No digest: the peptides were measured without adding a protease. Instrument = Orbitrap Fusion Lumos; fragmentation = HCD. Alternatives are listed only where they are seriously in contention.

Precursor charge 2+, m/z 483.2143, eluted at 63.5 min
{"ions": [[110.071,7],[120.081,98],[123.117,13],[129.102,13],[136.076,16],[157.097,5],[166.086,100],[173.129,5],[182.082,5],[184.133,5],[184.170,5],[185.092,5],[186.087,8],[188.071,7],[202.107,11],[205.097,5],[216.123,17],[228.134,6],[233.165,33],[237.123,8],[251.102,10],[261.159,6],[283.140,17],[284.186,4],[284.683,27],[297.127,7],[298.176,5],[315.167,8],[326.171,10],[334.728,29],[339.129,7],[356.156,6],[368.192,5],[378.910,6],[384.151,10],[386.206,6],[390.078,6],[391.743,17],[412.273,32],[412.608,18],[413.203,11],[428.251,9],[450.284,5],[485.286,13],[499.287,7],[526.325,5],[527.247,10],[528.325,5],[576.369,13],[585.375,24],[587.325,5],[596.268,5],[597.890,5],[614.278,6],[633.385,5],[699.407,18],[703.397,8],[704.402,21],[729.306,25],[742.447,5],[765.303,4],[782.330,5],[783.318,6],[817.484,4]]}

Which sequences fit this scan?
SPLDNSDAF
Est. probability: 0.99

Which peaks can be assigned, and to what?
- immonium F, 120.081
- a2, 157.097
- y1, 166.086
- b2, 185.092
- y2, 237.123
- b3, 298.176
- internal PLD, 326.171
- b4, 413.203
- b5, 527.247
- b6-H2O, 596.268
- b6, 614.278
- b7, 729.306
- b8-H2O, 782.330
- b8-NH3, 783.318

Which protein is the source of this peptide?
C3a anaphylatoxin chemotactic receptor (C3AR1, Q16581), residues 281 to 289.